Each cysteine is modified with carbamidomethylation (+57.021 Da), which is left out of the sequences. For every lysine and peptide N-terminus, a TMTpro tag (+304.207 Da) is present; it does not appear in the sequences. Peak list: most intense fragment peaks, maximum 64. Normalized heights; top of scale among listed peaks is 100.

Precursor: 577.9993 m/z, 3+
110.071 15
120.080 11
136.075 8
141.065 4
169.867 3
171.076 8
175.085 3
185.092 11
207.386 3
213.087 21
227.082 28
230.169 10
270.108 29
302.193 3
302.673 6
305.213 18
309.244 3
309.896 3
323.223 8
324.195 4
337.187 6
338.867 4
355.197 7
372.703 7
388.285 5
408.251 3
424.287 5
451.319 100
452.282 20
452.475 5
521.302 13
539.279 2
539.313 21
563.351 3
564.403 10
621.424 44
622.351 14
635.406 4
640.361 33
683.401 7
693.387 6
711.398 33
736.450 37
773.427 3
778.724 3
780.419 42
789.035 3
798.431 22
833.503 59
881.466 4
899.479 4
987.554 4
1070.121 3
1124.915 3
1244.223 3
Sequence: FSTASTPDGLK
Est. probability: 99%
Elemental formula: C65[13C]14H128N14[15N]4O24
Theoretical neutral mass: 1730.9700 Da
Matched intensity: 77%
Bond coverage: 10 of 10
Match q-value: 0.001
Precursor neutral mass: 1730.976 Da
Order not fixed by the main ion series: none
Explained peaks:
| m/z | ion |
|---|---|
| 120.080 | imm F |
| 185.092 | int. PD-CO |
| 213.087 | int. PD |
| 270.108 | int. PDG |
| 305.213 | tag ion |
| 408.251 | y5-H2O²⁺ |
| 424.287 | a1 |
| 451.319 | y1 |
| 452.282 | b1 |
| 521.302 | b2-H2O |
| 539.313 | b2 |
| 564.403 | y2 |
| 621.424 | y3 |
| 622.351 | b3-H2O |
| 640.361 | b3 |
| 683.401 | a4 |
| 693.387 | b4-H2O |
| 711.398 | b4 |
| 736.450 | y4 |
| 780.419 | b5-H2O |
| 798.431 | b5 |
| 833.503 | y5 |
| 881.466 | b6-H2O |
| 899.479 | b6 |

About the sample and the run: Digested with trypsin. The instrument was Orbitrap Exploris 480. Multiply charged fragments may be listed at their singly charged m/z, since the data were charge-deconvoluted.